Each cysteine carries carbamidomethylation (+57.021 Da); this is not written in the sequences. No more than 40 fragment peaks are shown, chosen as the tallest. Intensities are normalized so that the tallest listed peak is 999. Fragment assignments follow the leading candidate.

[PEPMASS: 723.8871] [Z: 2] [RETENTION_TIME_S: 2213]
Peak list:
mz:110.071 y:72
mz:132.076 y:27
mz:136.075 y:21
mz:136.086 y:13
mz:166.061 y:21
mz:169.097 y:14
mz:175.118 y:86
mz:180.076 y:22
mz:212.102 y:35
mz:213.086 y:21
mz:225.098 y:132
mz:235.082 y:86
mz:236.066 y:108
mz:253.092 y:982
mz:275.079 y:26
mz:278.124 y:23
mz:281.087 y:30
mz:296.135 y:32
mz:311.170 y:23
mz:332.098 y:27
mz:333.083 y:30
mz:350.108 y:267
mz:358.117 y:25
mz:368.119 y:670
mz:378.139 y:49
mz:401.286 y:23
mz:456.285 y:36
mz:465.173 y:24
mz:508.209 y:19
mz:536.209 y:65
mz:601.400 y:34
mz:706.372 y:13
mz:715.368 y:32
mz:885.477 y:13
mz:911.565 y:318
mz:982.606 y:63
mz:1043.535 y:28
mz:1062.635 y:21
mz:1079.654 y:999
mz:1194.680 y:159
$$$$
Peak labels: 110.07: imm H; 169.10: int(PA); 175.12: y1; 212.10: int(PN); 213.09: int(DP); 225.10: a2; 235.08: b2-H2O; 253.09: b2; 311.17: int(PNV); 350.11: b3-H2O; 368.12: b3; 401.29: y3; 456.29: y8^2; 465.17: b4; 536.21: b5; 601.40: y5; 715.37: p-NH3^2; 911.57: y8; 982.61: y9; 1062.64: y10-NH3; 1079.65: y10; 1194.68: y11
Proposed peptide: DHDPAPNVTVLLR, 99%
Modifications: none | Bonds covered: 7 of 12 | From protein: Ribosome-binding protein 1 (RRBP1, Q9P2E9) | Species: Homo sapiens | Neutral mass: 1445.760 Da

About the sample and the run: The analysed material came from Homo sapiens. Conditions of this sample: run type: fraction series; strain: MHCC97H; material: cells; health: hepatocellular carcinoma; method: Q Exactive, data-dependent LC-MS/MS. The experiment used HCD for fragmentation.